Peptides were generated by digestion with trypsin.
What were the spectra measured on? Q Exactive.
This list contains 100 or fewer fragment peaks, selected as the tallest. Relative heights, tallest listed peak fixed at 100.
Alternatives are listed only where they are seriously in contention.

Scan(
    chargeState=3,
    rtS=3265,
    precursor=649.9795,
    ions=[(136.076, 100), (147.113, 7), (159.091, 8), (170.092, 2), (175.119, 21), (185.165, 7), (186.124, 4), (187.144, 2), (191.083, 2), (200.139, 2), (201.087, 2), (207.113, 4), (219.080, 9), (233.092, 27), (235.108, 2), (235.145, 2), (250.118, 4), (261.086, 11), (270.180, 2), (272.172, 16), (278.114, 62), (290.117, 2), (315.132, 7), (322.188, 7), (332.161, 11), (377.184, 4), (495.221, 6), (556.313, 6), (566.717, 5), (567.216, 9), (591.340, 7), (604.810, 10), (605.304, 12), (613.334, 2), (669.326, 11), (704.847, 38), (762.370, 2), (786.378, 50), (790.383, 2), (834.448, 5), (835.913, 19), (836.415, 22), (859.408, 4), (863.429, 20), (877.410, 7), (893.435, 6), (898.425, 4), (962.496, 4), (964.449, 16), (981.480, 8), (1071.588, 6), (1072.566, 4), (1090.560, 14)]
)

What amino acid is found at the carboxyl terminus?
The residue is arginine (R).

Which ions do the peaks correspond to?
ion	m/z
y1 +R	175.119
y2 +P	272.172
y4 +YR	591.340
y8	981.480
y10²⁺ +NL	604.810
y11²⁺ +E	669.326
y12²⁺ +A	704.847
y13²⁺ +Y	786.378
y14²⁺ +V	835.913
b2 +YN	278.114
b3 +V	377.184
y6-NH3	790.383
y7-NH3	877.410
y8-NH3	964.449
b2-NH3	261.086
a2	250.118
internal AE	201.087
internal YA-CO	207.113
internal YA	235.108
internal AEN	315.132
imm. Y	136.076
y14²⁺ isotope	836.415

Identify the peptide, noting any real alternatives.
  YNVYAENLSSSEYRPR, probability 99%

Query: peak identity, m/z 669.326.
The ion y11²⁺ gives the peak at m/z 669.326; it corresponds to the last 11 residues (ENLSSSEYRPR), charge 2+.

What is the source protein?
Cytosolic endo-beta-N-acetylglucosaminidase 1 (ENGASE1, F4JZC2), residues 591 to 606 (not unique: other genes encoding it, 2).

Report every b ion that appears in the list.
b2 and b3.

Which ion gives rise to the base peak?
m/z 136.076 is due to imm. Y, that is, the immonium ion of tyrosine.